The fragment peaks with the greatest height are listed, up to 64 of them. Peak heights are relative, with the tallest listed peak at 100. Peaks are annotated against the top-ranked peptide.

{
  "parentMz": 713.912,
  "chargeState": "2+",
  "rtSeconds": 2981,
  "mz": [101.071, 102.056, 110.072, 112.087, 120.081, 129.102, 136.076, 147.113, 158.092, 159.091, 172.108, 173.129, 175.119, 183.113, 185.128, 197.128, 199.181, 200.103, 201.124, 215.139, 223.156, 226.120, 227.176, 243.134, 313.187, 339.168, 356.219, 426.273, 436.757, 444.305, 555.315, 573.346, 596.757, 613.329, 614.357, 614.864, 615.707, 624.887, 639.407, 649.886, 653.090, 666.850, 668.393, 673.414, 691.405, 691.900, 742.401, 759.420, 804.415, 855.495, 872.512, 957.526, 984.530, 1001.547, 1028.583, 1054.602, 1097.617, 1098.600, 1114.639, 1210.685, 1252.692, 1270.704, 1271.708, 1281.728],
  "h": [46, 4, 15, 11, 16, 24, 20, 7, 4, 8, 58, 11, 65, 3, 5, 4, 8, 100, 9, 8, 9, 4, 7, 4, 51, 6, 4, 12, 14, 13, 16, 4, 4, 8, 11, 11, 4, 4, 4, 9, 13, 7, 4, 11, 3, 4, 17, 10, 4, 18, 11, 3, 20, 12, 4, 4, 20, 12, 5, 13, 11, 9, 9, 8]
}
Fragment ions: y1 = 175.119, y3 = 444.305, y4 = 573.346, y5 = 759.420, y6 = 872.512, y6 2+ = 436.757, y7 = 1001.547, y8 = 1114.639, y9 2+ = 614.357, y10 2+ = 649.886, b2 = 200.103, b3 = 313.187, b4 = 426.273, b5 = 555.315, b6 = 668.393, b10 = 1252.692, y1-NH3 = 158.092, y5-NH3 = 742.401, y6-NH3 = 855.495, y7-NH3 = 984.530, y8-NH3 = 1097.617, y9-NH3 = 1210.685, y10-NH3 = 1281.728, a1 = 101.071, a2 = 172.108, internal AL = 185.128, internal LL-CO = 199.181, internal LE-CO = 215.139, internal LL = 227.176, internal LE = 243.134, internal LLE = 356.219, immonium E = 102.056, immonium R-NH3 = 112.087, immonium W = 159.091, y9 2+ M+1 = 614.864
Call: (+57.02)-AALLELWELRR, probability 90%
Bond coverage: 9 of 10; Protein match: Spectrin alpha chain, non-erythrocytic 1 (SPTAN1, Q13813); Position in protein: 450-460; Species: Homo sapiens; Measured neutral mass: 1425.809 Da; Residues the ladder does not order: L9-R10

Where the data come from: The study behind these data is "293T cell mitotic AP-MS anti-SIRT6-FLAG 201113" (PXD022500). The sample originates from Homo sapiens. Digestion enzyme: trypsin. Instrument: Q Exactive HF, HCD.